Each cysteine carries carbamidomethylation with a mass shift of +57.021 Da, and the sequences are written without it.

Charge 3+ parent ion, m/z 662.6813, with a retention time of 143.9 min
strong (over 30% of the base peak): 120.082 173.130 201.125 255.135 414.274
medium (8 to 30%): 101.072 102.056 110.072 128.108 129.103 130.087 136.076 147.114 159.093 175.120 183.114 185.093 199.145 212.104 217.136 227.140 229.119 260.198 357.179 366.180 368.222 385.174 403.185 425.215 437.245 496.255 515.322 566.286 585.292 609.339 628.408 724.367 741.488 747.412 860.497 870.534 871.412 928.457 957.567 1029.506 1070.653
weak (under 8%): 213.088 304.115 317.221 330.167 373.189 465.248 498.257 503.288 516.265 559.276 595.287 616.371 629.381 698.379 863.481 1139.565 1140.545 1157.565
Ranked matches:
#1 VTSDISLIQTGFDIASYR | 0.99
Modified residues: none; Chemical formula: C88H140N22O30; Calculated mass: 1985.0106 Da; Matched intensity: 46%; Protein match: Single-stranded DNA-binding protein (RIM1, Q5AA01); Position in protein: 105-122; Organism: Candida albicans; Order not shown by the fragments: V1-T2, S3-D4, S6-I8, G11-F12, S16-Y17
Peak assignments:
* 175.120 = y1
* 425.215 = y3
* 496.255 = y4
* 609.339 = y5
* 724.367 = y6
* 928.457 = y8
* 1029.506 = y9
* 1157.565 = y10
* 201.125 = b2
* 403.185 = b4
* 516.265 = b5
* 1139.565 = y10-H2O
* 1140.545 = y10-NH3
* 183.114 = b2-H2O
* 385.174 = b4-H2O
* 498.257 = b5-H2O
* 585.292 = b6-H2O
* 698.379 = b7-H2O
* 173.130 = a2
* 229.119 = internal DI
* 304.115 = internal TSD
* 101.072 = immonium Q
* 120.082 = immonium F
* 136.076 = immonium Y

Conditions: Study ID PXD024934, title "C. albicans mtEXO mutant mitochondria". Source species: Candida albicans. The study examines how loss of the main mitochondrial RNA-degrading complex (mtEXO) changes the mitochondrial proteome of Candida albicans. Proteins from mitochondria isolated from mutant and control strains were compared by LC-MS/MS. enzyme=trypsin. For these measurements the instrument was LTQ Orbitrap Elite and fragmentation was done by HCD.